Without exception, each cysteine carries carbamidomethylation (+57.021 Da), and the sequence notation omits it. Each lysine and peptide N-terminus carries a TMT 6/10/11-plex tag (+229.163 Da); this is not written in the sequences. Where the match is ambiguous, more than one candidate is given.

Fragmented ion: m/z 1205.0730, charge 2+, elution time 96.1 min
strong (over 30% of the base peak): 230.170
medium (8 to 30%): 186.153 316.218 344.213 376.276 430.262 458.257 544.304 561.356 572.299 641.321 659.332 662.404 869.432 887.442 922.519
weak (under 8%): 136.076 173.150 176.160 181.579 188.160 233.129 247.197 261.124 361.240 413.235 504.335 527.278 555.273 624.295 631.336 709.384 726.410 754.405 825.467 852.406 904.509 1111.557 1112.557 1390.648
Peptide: NNNSIDLEY[+79.9663]DPYTGQK, very likely, 85%; NNNS[+79.9663]IDLEYDPYTGQK, long shot, 15%
PTMs: phosphorylation on Y9 | Monoisotopic mass: 2408.1303 Da | Precursor error: +0.5 ppm | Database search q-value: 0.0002 | From protein: Uncharacterized protein (PF3D7_1036900, A0A143ZYL5) | Location: 517-532 | Protein's organism: Plasmodium falciparum
Peaks accounted for (best match):
  376.276 y_1
  504.335 y_2
  561.356 y_3
  662.404 y_4
  825.467 y_5
  922.519 y_6
  344.213 b_1
  458.257 b_2
  572.299 b_3
  659.332 b_4
  887.442 b_6
  904.509 y_6-H2O
  555.273 b_3-NH3
  641.321 b_4-H2O
  754.405 b_5-H2O
  869.432 b_6-H2O
  1111.557 b_8-H2O
  316.218 a_1
  430.262 a_2
  544.304 a_3
  631.336 a_4
  233.129 PY-CO internal
  261.124 PY internal
  136.076 imm. Y
  230.170 intact tag
  1112.557 b_8-H2O iso1

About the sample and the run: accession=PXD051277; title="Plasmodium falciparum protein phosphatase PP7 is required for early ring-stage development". Organism(s): Plasmodium falciparum 3D7. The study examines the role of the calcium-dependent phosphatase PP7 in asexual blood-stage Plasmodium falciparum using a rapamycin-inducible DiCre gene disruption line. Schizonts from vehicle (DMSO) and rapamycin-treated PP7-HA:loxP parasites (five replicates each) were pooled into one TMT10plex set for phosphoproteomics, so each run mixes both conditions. Sample conditions: strain: 3D7 DiCre PP7-HA:loxP; material: schizonts (saponin-lysed parasite pellet); medium: RPMI 1640 with Albumax II in human erythrocytes; extract: SMOAC phosphopeptide enrichment, basic reversed-phase fractionation; tmt channels: vehicle (DMSO) vs rapamycin-induced PP7 disruption, 5 each; fraction: fraction 4. Enzymatic digestion was performed using trypsin. The peptide ions were fragmented by HCD; the mass spectrometer was Orbitrap Eclipse.